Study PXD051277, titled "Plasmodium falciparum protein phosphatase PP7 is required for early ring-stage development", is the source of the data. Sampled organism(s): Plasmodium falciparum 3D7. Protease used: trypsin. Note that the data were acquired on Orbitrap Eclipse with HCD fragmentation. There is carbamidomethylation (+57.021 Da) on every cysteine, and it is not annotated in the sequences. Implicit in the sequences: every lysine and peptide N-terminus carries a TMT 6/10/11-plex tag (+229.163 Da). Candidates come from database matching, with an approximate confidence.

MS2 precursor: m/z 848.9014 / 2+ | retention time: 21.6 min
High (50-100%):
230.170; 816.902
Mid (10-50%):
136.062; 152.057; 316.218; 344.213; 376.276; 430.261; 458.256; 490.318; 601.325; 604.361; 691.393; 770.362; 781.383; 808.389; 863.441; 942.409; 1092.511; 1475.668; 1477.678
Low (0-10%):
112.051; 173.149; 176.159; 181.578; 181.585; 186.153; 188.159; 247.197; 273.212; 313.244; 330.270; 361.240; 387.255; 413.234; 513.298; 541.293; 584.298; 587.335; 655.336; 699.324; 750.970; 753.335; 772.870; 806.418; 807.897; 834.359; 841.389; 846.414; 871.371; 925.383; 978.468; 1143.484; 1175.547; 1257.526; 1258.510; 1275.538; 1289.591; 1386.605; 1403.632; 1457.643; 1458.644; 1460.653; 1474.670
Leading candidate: NNM[Oxidation]NDGDSNNK - very strong
Chemical formula: C60[13C]8H111N19[15N]2O27S | Calculated monoisotopic mass: 1695.7888 Da | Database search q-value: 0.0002 | Residues the ladder does not order: none
Peak annotations: 230.170 is intact tag | 816.902 is precursor-CH4SO²⁺ | 691.393 is y(4) | 770.362 is b(5)-CH4SO | 863.441 is y(6) | 344.213 is b(1) | 942.409 is b(7)-CH4SO | 430.261 is a(2) | 458.256 is b(2) | 376.276 is y(1) | 490.318 is y(2) | 316.218 is a(1) | 1092.511 is y(8) | 604.361 is y(3) | 978.468 is y(7) | 655.336 is b(4)-CH4SO | 541.293 is b(3)-CH4SO | 1175.547 is y(9)-CH4SO | 1289.591 is y(10)-CH4SO | 1257.526 is b(10)-CH4SO | 1143.484 is b(9)-CH4SO | 587.335 is y(3)-NH3 | 834.359 is b(5) | 846.414 is y(6)-NH3 | 806.418 is y(5)